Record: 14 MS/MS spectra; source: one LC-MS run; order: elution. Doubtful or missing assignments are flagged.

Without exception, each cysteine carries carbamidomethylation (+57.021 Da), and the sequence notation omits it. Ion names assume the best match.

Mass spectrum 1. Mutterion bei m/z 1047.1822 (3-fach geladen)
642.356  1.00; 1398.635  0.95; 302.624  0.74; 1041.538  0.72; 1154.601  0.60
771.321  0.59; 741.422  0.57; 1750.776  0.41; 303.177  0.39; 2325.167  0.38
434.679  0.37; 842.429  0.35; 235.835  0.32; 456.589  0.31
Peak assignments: 303.177 = y2, 642.356 = y5, 741.422 = y6, 1041.538 = y9, 1154.601 = y10, 771.321 = b7, 1398.635 = b14
Candidate: HGQNGYNPTISSAAPGSTTAALGQDVPLEQR via the M+2 peak
Conf.: 60%
Next best: another sequence or form (40%)

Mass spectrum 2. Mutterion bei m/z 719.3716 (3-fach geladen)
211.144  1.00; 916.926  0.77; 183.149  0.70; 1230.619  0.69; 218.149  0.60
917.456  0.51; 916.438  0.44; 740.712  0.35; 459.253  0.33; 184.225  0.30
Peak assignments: 218.149 = y2, 459.253 = y8++, 1230.619 = y11, 916.438 = y16++, 211.144 = b2, 183.149 = a2
Candidate: IPIPDEM[+15.9949]IPTDSRVEIDAK via the M+1 peak
Conf.: 90%
Monoisotopic mass: 2154.0878 Da
Explained intensity: 66%
Bond coverage: 5 of 18
Taxon: Aspergillus brasiliensis

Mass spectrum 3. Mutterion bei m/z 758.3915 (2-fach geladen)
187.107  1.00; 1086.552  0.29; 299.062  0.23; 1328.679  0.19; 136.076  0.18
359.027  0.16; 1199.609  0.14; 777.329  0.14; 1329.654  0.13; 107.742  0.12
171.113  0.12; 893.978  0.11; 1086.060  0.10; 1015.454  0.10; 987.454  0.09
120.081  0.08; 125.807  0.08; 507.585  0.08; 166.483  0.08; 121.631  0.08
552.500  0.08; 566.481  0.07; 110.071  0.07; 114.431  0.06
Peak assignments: no ion series assigned
Candidate: no confident match

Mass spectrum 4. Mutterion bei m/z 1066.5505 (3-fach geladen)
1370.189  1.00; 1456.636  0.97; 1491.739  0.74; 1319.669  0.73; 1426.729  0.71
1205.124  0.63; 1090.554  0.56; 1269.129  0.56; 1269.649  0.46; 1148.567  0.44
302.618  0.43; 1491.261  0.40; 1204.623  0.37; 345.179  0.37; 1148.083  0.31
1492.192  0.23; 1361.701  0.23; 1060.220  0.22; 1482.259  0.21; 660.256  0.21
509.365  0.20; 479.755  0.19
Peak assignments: 1204.623 = y12, 1370.189 = y26++, 1426.729 = y27++, 1491.261 = y28++, 1482.259 = y28-H2O++
Candidate: ITELGFTREEAM[+15.9949]RALDAANGDLDGAIGFLI via the M+2 peak
Conf.: 60%
Next best: another sequence or form (40%)

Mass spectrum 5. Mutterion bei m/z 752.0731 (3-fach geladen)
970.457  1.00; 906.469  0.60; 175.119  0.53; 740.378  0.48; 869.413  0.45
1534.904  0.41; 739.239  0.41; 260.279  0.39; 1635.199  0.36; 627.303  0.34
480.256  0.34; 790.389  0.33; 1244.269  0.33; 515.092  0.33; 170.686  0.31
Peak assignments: 175.119 = y1, 480.256 = y4, 627.303 = y5, 740.378 = y6, 869.413 = y7, 970.457 = y8, 906.469 = y8-CH4SO
Candidate: VKVQQIGTGTSALTELM[+15.9949]SAFR via the M+1 peak
Conf.: 90%
Monoisotopic mass: 2252.1835 Da
Explained intensity: 57%
Bond coverage: 6 of 20
Taxon: Aspergillus brasiliensis

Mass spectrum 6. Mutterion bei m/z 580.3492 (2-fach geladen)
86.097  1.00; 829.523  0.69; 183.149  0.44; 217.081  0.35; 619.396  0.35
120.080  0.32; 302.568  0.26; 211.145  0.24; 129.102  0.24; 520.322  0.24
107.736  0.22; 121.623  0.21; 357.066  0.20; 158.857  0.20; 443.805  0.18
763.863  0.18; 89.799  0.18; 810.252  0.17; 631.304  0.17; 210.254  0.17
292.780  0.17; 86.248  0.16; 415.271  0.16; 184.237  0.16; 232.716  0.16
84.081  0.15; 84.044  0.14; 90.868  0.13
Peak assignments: 520.322 = y4, 619.396 = y5, 829.523 = y7, 415.271 = y7++, 217.081 = b2, 183.149 = int(IP-CO), 211.145 = int(IP), 86.097 = Imm-L/I, 120.080 = Imm-F
Candidate: TDIPIVVVFR via the M+1 peak
Conf.: 80%
Next best: another sequence or form (20%)

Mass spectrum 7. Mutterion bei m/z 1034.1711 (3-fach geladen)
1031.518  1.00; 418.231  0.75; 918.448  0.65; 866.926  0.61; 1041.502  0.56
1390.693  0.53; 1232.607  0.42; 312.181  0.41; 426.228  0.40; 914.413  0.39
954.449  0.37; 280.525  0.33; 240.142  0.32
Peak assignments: 312.181 = y2, 918.448 = y8, 1031.518 = y9
Candidate: VAVPVETEEGTAVEWDDQIIVTGSFDHR via the M+1 peak
Conf.: 60%
Next best: another sequence or form (40%)

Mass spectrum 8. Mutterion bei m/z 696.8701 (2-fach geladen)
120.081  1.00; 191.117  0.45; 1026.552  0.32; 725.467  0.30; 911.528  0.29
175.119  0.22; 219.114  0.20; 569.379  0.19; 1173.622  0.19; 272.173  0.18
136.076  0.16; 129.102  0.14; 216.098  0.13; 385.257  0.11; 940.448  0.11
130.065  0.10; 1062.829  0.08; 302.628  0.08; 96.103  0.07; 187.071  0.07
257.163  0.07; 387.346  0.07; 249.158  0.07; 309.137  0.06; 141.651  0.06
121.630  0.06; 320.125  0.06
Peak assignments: 175.119 = y1, 272.173 = y2, 385.257 = y3, 569.379 = y5, 725.467 = y7, 911.528 = y9, 1026.552 = y10, 1173.622 = y11, 219.114 = b2, 191.117 = a2, 187.071 = int(GE), 320.125 = int(FDG), 120.081 = Imm-F
Candidate: AFFDGEGVLALPR via the M+1 peak
Conf.: 99%
Monoisotopic mass: 1390.7245 Da
Explained intensity: 74%
Bond coverage: 8 of 12
Taxon: Aspergillus brasiliensis

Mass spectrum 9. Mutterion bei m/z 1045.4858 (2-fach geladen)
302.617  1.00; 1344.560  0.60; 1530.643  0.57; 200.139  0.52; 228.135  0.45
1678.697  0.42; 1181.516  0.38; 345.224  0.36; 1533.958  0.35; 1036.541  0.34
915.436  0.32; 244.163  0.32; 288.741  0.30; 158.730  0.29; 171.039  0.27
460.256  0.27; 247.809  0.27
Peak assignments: 345.224 = y3, 460.256 = y4, 1181.516 = y10, 1344.560 = y11, 1530.643 = y12
Candidate: IAVQFWYEYQDADDGLR via the M+1 peak
Conf.: 90%
Monoisotopic mass: 2087.9589 Da
Explained intensity: 31%
Bond coverage: 5 of 16
Taxon: Aspergillus brasiliensis

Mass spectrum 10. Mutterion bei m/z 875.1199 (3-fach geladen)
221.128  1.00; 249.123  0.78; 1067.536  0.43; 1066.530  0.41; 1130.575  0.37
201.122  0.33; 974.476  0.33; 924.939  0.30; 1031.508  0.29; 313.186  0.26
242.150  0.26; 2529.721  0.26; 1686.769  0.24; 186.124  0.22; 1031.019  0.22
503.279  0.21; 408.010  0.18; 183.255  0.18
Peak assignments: 503.279 = y5, 924.939 = y16++, 974.476 = y17++, 1031.019 = y18++, 1066.530 = y19++, 1130.575 = y20++, 249.123 = b2, 221.128 = a2, 242.150 = int(IQ), 313.186 = int(IQA)
Candidate: TFIQAIVYNYATLREYGDEGAVK via the M+2 peak
Conf.: 90%
Monoisotopic mass: 2620.3173 Da
Explained intensity: 66%
Bond coverage: 7 of 22
Taxon: Aspergillus brasiliensis

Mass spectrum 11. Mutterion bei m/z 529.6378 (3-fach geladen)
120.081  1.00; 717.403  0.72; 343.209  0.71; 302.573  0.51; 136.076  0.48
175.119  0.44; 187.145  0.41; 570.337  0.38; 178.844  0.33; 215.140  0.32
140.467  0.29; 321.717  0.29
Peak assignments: 175.119 = y1, 343.209 = y3, 570.337 = y5, 717.403 = y6, 215.140 = b2, 187.145 = a2, 120.081 = Imm-F
Candidate: TLIEADLLFNLPAR via the M+1 peak
Conf.: 90%
Monoisotopic mass: 1584.8875 Da
Explained intensity: 68%
Bond coverage: 5 of 13
Taxon: Aspergillus brasiliensis

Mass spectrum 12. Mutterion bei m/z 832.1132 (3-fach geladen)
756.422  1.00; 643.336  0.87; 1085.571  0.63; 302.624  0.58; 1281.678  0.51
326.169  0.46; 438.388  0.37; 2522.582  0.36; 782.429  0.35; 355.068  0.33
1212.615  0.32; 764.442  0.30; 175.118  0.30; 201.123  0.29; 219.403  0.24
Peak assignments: 175.118 = y1, 643.336 = y5, 756.422 = y6, 1085.571 = y9, 1281.678 = y11, 782.429 = b8, 1212.615 = b12, 201.123 = int(SL), 326.169 = int(PVE)
Candidate: IAGLEVQAPDAFPVESLIPEELR via the M+1 peak
Conf.: 90%
Monoisotopic mass: 2492.3163 Da
Explained intensity: 68%
Bond coverage: 6 of 22
Taxon: Aspergillus brasiliensis

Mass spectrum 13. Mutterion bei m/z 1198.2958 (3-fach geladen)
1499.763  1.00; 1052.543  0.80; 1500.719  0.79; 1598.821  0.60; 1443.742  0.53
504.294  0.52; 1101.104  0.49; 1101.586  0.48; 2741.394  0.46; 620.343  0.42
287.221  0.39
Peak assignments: 620.343 = y5, 1052.543 = y9, 1499.763 = y14, 1598.821 = y15, 1101.104 = y21++
Candidate: VLDSTSIM[+15.9949]ELGEVPGHLVVVGGGYIGVEFGQLFR via the M+2 peak
Conf.: 60%
Next best: another sequence or form (40%)

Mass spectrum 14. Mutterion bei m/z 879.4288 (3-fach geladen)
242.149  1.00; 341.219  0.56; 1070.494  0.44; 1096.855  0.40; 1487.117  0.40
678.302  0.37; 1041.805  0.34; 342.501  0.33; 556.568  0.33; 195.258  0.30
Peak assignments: 1070.494 = y9, 242.149 = b3, 341.219 = b4
Candidate: AIGVALFGAGFAMEVMADAQLEMHR via the M+1 peak
Conf.: 55%
Next best: AIGVALFGAGFAMEVMADAQ[+0.9840]LEMHR (5%); another sequence or form (40%)
Deamidation and a 13C precursor both add about 1 Da.

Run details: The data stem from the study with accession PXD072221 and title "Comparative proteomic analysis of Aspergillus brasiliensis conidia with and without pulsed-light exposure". This sample is of Aspergillus brasiliensis CBS 101740 origin. Recorded for this sample: strain: CBS 101740; material: conidia; treatment: pulsed light; dose: 1.24 J/cm2. The digesting enzyme was trypsin. Spectra were acquired on Q Exactive HF.